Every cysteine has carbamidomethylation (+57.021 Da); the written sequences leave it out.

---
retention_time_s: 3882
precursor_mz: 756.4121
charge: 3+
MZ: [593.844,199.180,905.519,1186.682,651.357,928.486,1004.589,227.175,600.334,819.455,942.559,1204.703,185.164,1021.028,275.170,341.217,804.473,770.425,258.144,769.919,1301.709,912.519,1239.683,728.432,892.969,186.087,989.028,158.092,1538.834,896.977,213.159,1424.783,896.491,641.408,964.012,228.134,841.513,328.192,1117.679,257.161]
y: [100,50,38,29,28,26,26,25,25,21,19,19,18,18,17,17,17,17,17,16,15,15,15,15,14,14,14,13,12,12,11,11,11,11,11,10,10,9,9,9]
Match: LLNAAM[Oxidation]VNGYSIVTYQRPLK [secure]
Chemical formula: C102H167N27O29S; Mass error: +0.0 ppm; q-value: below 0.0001; Precursor neutral mass: 2266.214 Da; Residues whose order the peaks leave open: G9-Y10, Q16-K20
Assigned peaks: 641.408 -> y(5); 804.473 -> y(6); 905.519 -> y(7); 1004.589 -> y(8); 1117.679 -> y(9); 1204.703 -> y(10); 1424.783 -> y(12); 1538.834 -> y(13); 769.919 -> y(13)++; 819.455 -> y(14)++; 892.969 -> y(15)++; 928.486 -> y(16)++; 964.012 -> y(17)++; 1021.028 -> y(18)++; 227.175 -> b(2); 341.217 -> b(3); 1186.682 -> y(10)-H2O; 593.844 -> y(10)-H2O++; 896.491 -> y(16)-CH4SO++; 989.028 -> y(18)-CH4SO++; 199.180 -> a(2); 158.092 -> int. NA-CO; 185.164 -> int. IV-CO; 186.087 -> int. NA; 213.159 -> int. IV; 228.134 -> int. LN; 770.425 -> y(13)++ isotope

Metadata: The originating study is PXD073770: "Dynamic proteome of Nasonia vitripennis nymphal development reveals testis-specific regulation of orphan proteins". Species of origin: Nasonia vitripennis. The peptides result from digestion with trypsin. The measurements were made on Q Exactive HF.